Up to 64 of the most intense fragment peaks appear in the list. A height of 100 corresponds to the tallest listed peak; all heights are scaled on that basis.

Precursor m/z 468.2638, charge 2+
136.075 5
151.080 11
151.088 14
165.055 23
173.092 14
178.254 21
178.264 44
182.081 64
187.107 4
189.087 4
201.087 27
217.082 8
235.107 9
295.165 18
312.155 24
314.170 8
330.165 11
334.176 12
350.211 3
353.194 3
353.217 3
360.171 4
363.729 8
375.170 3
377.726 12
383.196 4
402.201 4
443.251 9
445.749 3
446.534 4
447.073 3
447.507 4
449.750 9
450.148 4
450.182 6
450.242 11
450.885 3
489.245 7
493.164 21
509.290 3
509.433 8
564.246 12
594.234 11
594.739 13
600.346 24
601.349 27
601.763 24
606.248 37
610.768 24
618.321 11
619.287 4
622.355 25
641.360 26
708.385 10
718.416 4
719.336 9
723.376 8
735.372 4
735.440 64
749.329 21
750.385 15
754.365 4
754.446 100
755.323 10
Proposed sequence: AELKAQLY (very likely, 90%)
Molecular formula: C43H70N10O13 | Intensity explained: 39% | Taxon: Homo sapiens | Neutral mass: 934.513 Da | Residues the ladder does not order: A1-E2, K4-Q6
What each peak is: 182.081 -> y1 +Y; 295.165 -> y2 +L; 622.355 -> y5 +KAQ; 735.440 -> y6 +L; 201.087 -> b2 +AE; 314.170 -> b3 +L; 641.360 -> b6 +KAQ; 754.446 -> b7 +L; 377.726 -> b7^2; 718.416 -> y6-NH3; 173.092 -> a2; 136.075 -> immonium Y

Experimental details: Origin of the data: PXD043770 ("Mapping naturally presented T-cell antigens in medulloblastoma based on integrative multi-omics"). The biological source of the sample is Homo sapiens. Experimental condition: material: brain tumor tissue; clinical group: medulloblastoma; extract: HLA class I immunoprecipitation (W6/32). No protease was used to prepare these peptides. Acquisition: CID on Orbitrap Fusion Lumos.